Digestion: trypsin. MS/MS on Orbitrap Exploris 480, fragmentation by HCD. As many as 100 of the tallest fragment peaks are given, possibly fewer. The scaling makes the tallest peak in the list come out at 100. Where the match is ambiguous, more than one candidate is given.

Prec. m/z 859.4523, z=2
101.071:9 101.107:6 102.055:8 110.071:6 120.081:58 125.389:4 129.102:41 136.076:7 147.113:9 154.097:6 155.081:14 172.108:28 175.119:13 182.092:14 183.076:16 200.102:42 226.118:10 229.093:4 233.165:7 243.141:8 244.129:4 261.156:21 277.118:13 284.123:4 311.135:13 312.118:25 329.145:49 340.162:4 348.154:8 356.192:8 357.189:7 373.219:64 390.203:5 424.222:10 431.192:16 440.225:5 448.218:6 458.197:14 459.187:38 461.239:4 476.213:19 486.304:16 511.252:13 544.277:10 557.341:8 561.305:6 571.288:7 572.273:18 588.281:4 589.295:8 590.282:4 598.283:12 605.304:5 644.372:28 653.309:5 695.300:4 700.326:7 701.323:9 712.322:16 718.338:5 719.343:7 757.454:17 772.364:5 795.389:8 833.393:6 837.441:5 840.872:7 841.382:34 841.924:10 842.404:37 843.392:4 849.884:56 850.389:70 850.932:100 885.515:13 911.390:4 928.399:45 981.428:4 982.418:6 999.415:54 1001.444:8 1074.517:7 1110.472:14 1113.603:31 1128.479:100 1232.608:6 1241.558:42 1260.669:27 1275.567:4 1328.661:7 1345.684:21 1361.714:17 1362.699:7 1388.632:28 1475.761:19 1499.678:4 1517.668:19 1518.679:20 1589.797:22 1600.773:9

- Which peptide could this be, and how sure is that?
  KNNTFNNQLSALPTR 0.99

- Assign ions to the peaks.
  y1 175.119; y3 373.219; y4 486.304; y5 557.341; y6 644.372; y7 757.454; y8 885.515; y10 1113.603; y11 1260.669; y12 1361.714; y13 1475.761; y14 1589.797; b3 357.189; b5 605.304; b6 719.343; b7 833.393; b11 1232.608; b12 1345.684; y3-NH3 356.192; b2-NH3 226.118; b3-NH3 340.162; b4-H2O 440.225; b5-NH3 588.281; b10-H2O²⁺ 572.273; b12-NH3 1328.661; a1 101.107; parent-NH3²⁺ 850.932; imm. Q 101.071; imm. F 120.081
Likely interfering peptide: QAEFIEASENSSYNK [z=2] - y1 147.113; b2 200.102; y2 261.156; b3 329.145; y3 424.222; b4 476.213; y4 511.252; b5 589.295; y5 598.283; y6 712.322; b6 718.338; y8 928.399; y10 1128.479; y11 1241.558; y12 1388.632; y13 1517.668